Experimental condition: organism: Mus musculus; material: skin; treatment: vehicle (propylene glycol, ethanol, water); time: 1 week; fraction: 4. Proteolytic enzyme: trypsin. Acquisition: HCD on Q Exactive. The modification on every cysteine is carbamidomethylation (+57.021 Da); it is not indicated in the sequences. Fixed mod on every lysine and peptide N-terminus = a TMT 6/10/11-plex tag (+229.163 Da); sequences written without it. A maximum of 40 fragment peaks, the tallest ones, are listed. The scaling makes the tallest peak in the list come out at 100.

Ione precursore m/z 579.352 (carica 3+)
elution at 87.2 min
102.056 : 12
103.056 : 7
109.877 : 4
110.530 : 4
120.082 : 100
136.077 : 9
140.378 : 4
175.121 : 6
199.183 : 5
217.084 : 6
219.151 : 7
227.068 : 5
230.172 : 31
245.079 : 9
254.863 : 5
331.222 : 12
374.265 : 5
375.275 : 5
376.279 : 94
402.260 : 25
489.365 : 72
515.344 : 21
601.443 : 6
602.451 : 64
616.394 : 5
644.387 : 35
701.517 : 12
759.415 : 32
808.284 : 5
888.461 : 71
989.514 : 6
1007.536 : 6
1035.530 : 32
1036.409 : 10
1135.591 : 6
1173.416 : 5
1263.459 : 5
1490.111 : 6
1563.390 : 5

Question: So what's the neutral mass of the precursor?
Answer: 1735.034 Da, where the mass equals 3 times (m/z − 1.00728).

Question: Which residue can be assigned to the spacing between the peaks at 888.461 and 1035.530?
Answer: The difference is 147.069, which corresponds to phenylalanine (F), residue mass 147.068.

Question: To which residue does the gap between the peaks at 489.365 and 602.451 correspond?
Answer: The residue matching the gap of 113.086 is leucine or isoleucine (L/I), residue mass 113.084.

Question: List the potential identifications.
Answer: TALEN(+0.98)EFVLLK
Certainty: very high

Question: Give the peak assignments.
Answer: 376.279 = y1, 489.365 = y2, 602.451 = y3, 701.517 = y4, 331.222 = b1, 402.260 = b2, 515.344 = b3, 644.387 = b4, 759.415 = b5, 888.461 = b6, 1035.530 = b7, 374.265 = a2, 616.394 = a4, 1007.536 = a7, 217.084 = internal EN(+0.98)-CO, 227.068 = internal EN(+0.98)-H2O, 245.079 = internal EN(+0.98), 102.056 = immonium E, 120.082 = immonium F, 230.172 = intact tag

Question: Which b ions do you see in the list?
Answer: b1, b2, b3, b4, b5, b6 and b7.

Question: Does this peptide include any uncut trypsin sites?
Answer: There are none.

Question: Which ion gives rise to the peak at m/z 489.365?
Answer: m/z 489.365 is assigned as y2, that is, the last 2 residues (LK), charge 1+.